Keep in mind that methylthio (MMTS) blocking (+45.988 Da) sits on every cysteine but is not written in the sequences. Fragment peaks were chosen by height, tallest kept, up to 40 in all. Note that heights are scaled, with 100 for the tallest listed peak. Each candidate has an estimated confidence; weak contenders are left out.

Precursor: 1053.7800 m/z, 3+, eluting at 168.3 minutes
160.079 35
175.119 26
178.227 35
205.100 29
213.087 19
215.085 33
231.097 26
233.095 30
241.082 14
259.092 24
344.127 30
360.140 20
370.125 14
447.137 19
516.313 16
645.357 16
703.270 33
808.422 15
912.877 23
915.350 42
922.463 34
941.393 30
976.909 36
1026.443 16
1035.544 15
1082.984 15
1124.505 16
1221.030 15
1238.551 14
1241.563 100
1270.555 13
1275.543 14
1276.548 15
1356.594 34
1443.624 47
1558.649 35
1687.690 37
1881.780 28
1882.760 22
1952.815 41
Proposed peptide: MTEEEVEM[+15.9949]LVAGHEDSN[+0.9840]GCINYEELVR
Est. probability: 0.99
Could also be: n/a
Modified residues: oxidation on M8 and deamidation on N17
Formula: C129H203N33O51S4
Calculated mass: 3158.3189 Da
Matched intensity: 79%
Stretches of unproven order: M1-T2, E7-M8, G18-C19, E24-V26
Peak identities:
ion	m/z
y10	1241.563
y12	1443.624
y17	1952.815
y14	1687.690
y17++	976.909
y13	1558.649
y7	922.463
y11	1356.594
b2-H2O	215.085
b3-H2O	344.127
y16++	941.393
b2	233.095
a2	205.100
y16	1881.780
y1	175.119
int(TE)	231.097
int(EE)	259.092
y15++	912.877
int(TEE)	360.140
int(EDSN[+0.9840])	447.137
int(TE-H2O)	213.087
y18++	1026.443
y4	516.313
y5	645.357
y19++	1082.984
y8	1035.544
y6	808.422
y21++	1221.030
y22-CH4SO++	1238.551
int(EE-H2O)	241.082
y22++	1270.555

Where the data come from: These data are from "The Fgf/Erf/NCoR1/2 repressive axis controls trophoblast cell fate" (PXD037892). Origin (species): Mus musculus. Sample conditions: strain: TSGFP trophoblast stem cell line; material: trophoblast stem cells; genotype: Tbl1x-3xFlag overexpression; treatment: PD0325901; dose: 3 µM; extract: anti-FLAG co-immunoprecipitation of nuclear extract, on-bead digest; method: Orbitrap Fusion Lumos. The protein sample was treated with trypsin for digestion. How were the ions fragmented? By HCD.